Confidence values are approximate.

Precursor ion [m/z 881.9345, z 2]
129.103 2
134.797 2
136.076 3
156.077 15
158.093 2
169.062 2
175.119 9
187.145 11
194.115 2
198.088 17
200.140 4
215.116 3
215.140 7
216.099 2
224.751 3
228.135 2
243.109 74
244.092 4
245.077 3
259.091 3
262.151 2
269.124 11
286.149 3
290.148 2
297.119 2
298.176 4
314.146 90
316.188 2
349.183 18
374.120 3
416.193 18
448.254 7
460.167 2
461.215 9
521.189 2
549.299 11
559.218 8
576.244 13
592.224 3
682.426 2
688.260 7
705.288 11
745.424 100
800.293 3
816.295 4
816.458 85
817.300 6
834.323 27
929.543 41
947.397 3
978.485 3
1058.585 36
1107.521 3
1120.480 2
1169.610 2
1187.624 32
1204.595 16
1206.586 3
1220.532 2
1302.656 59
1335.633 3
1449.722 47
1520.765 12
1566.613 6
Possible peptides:
1. [Carbamidomethyl]-ANAFDEEIAPVTVSSR, likely, 65%
Precursor neutral mass: 1761.854 Da
Annotation:
- y1, 175.119
- y2, 262.151
- y3, 349.183
- y4, 448.254
- y5, 549.299
- y7, 745.424
- y8, 816.458
- y9, 929.543
- y10, 1058.585
- y11, 1187.624
- y12, 1302.656
- y13, 1449.722
- y14, 1520.765
- b2, 243.109
- b3, 314.146
- b4, 461.215
- b5, 576.244
- b6, 705.288
- b7, 834.323
- y1-NH3, 158.093
- y11-H2O, 1169.610
- b3-NH3, 297.119
- b5-NH3, 559.218
- b6-NH3, 688.260
- b7-NH3, 817.300
- a2, 215.116
- a3, 286.149
- internal DE, 245.077
- internal EE, 259.091
- internal PVT, 298.176
- internal DEE, 374.120
- internal FDEE, 521.189

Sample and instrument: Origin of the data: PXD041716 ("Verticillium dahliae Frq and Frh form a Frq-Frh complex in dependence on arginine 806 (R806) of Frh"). The sample was prepared from Verticillium dahliae JR2. The sample: strain: JR2; material: mycelium; medium: simulated xylem medium; time: 2 days; extract: GFP pull-down eluate. Proteolytic enzyme: trypsin. The instrument used was Q Exactive HF. Where isotope peaks gave a fragment's charge, it was converted to its singly charged m/z.